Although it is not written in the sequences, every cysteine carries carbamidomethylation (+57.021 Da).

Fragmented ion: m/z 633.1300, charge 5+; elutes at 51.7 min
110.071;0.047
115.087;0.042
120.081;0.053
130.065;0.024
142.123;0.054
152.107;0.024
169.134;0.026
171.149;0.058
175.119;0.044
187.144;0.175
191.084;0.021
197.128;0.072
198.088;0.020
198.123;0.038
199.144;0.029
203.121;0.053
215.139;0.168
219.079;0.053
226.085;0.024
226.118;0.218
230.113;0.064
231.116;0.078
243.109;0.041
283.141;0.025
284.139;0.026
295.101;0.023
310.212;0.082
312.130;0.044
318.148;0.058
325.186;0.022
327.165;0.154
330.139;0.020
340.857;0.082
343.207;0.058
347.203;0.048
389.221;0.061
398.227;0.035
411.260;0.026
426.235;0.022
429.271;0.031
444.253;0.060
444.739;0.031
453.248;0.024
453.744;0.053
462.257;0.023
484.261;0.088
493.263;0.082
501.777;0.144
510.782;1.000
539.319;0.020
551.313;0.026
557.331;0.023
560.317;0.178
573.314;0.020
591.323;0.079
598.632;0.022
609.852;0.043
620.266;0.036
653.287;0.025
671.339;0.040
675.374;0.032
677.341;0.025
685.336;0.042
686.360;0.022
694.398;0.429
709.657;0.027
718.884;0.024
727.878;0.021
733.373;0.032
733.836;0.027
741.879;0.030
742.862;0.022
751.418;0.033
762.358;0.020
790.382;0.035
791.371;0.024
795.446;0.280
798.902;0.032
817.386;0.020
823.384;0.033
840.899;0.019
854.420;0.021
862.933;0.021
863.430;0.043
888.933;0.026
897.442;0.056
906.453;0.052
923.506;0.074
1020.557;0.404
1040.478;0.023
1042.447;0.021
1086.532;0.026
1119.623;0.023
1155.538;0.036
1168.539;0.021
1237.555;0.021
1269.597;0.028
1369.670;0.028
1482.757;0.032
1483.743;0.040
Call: LTITQFMNHPWINQSMVVPQTPLHTAR isolated at M+1
How sure: 90%
Alternative assignments: none in contention
Elemental formula: C142H222N40O38S2
Backbone bonds with an ion: 18 of 26
From protein: MAP kinase-activated protein kinase 3 (MAPKAPK3, Q16644)
Residues: 293-319
Organism: Homo sapiens
Precursor neutral mass: 3160.614 Da (M+1 peak)
Interpreted peaks:
110.071,H immonium
120.081,F immonium
171.149,int. VV-CO
175.119,y1
187.144,a2
191.084,int. SM-CO
197.128,b2-H2O
198.123,int. PQ-CO
199.144,int. VV
203.121,int. MV-CO
215.139,b2
219.079,int. SM
226.118,int. PQ
230.113,int. TQ
231.116,int. MV
243.109,int. NQ
284.139,int. PW
310.212,b3-H2O
312.130,int. NQS-H2O
318.148,int. SMV
325.186,int. VPQ
327.165,int. PQT
330.139,int. NQS
340.857,y9³⁺
347.203,y3
389.221,y7-H2O²⁺
398.227,y7²⁺
411.260,b4-H2O
426.235,int. VPQT
429.271,b4
453.248,y8-H2O²⁺
453.744,y8-NH3²⁺
462.257,y8²⁺
484.261,y4
501.777,y9-H2O²⁺
510.782,y9²⁺
539.319,b5-H2O
551.313,y10-H2O²⁺
557.331,b5
560.317,y10²⁺
609.852,y11²⁺
675.374,y12²⁺
685.336,b11²⁺
694.398,y6
718.884,y13²⁺
733.373,b12-NH3²⁺
741.879,b12²⁺
790.382,b13-NH3²⁺
795.446,y7
798.902,b13²⁺
854.420,b14-NH3²⁺
862.933,b14²⁺
863.430,b14²⁺ 13C
897.442,b15-H2O²⁺
906.453,b15²⁺
923.506,y8
1020.557,y9
1086.532,b9
1119.623,y10
1369.670,b11
1482.757,b12

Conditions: Derived from Homo sapiens. The protease here was trypsin. Which fragmentation method? HCD.